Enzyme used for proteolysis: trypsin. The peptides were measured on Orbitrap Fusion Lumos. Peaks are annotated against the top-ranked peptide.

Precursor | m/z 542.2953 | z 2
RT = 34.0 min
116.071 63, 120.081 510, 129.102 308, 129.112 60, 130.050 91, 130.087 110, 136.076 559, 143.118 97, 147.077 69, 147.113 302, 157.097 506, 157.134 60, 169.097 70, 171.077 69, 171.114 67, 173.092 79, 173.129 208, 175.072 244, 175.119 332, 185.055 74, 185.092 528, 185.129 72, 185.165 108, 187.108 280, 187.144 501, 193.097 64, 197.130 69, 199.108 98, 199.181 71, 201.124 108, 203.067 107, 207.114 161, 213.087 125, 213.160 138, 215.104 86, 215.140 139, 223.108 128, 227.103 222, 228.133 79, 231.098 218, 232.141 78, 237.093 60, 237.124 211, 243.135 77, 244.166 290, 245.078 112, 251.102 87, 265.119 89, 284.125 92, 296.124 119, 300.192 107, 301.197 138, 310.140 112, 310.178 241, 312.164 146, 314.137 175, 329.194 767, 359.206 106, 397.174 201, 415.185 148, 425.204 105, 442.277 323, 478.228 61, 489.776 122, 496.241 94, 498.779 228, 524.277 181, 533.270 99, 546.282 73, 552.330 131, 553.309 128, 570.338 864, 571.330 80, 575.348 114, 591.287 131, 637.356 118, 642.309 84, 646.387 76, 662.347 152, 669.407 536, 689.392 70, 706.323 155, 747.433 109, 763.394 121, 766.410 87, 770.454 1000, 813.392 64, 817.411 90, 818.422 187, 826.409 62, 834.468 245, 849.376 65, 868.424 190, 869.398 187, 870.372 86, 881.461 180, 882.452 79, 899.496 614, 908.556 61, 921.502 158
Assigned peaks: 175.119 [y1]; 232.141 [y2]; 329.194 [y3]; 669.407 [y6]; 770.454 [y7]; 899.496 [y8]; 498.779 [y9^2]; 185.092 [b2]; 314.137 [b3]; 415.185 [b4]; 312.164 [y3-NH3]; 489.776 [y9-H2O^2]; 296.124 [b3-H2O]; 397.174 [b4-H2O]; 157.097 [a2]
Proposed peptide: SPETIQVPGR
Confidence: firm, 99%
Modified residues: none
Theoretical neutral mass: 1082.5720 Da
Intensity explained: 30%
Backbone bonds with an ion: 7 of 9
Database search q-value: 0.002
Precursor neutral mass: 1082.576 Da
Stretches of unproven order: I5-V7